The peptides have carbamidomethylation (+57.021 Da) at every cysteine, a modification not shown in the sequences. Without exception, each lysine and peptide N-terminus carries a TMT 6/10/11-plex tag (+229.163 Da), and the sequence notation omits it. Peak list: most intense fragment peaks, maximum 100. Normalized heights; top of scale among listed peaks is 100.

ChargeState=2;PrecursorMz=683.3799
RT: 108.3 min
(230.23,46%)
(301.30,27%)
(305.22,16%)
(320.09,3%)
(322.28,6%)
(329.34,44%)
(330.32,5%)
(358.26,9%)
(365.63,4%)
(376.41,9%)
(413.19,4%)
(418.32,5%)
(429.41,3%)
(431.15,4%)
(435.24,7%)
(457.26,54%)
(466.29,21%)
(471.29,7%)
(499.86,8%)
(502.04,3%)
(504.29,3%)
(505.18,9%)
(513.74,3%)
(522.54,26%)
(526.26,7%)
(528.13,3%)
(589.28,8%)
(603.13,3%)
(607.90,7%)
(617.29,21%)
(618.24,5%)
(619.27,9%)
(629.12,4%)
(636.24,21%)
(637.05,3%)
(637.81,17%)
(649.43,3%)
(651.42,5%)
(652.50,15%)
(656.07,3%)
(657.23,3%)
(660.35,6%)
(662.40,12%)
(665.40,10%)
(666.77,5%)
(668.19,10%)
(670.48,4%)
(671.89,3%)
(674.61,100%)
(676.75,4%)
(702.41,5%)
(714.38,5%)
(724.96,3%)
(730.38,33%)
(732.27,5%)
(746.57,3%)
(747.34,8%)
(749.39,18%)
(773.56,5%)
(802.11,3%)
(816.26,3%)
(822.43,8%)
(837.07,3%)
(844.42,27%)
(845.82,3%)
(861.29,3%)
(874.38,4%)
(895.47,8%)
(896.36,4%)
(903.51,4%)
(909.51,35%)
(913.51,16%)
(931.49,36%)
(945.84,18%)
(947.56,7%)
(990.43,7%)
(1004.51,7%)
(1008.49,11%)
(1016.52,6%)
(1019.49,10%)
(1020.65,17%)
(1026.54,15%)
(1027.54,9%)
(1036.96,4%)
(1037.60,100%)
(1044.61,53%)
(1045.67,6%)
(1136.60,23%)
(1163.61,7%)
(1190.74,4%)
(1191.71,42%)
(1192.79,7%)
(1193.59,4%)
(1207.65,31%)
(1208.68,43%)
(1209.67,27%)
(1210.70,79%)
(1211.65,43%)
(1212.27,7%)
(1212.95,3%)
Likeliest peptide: VQCLNSLFR
Match confidence: 0.99
Not ruled out: nothing close
Mods: only the fixed ones
Calculated monoisotopic mass: 1364.7437 Da
Explained intensity: 51%
Bond coverage: 8 of 8
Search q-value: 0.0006
From protein: DEAD-box ATP-dependent RNA helicase 6 (PAPYR_4172, A0ABQ8UKN7)
Location: 320-328
Order taken from the database: none
Ions assigned: 322.28 is y_2 +FR; 435.24 is y_3 +L; 636.24 is y_5 +NS; 749.39 is y_6 +L; 909.51 is y_7 +C; 1037.60 is y_8 +Q; 329.34 is b_1 +V; 457.26 is b_2 +Q; 617.29 is b_3 +C; 730.38 is b_4 +L; 844.42 is b_5 +N; 931.49 is b_6 +S; 1044.61 is b_7 +L; 1191.71 is b_8 +F; 305.22 is y_2-NH3; 418.32 is y_3-NH3; 504.29 is y_4-H2O; 505.18 is y_4-NH3; 619.27 is y_5-NH3; 1019.49 is y_8-H2O; 913.51 is b_6-H2O; 1026.54 is b_7-H2O; 301.30 is a_1; 589.28 is a_3; 702.41 is a_4; 903.51 is a_6; 1163.61 is a_8; 674.61 is precursor-H2O++; 637.05 is y_5 M+1; 1045.67 is b_7 M+1; 1192.79 is b_8 M+1

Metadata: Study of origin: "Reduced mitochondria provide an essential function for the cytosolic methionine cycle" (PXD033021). Material from Paratrimastix pyriformis was analysed. The peptides come from proteins digested with trypsin. MS/MS on Orbitrap Fusion, fragmentation by CID. Fragment m/z values are accurate only to about 0.5.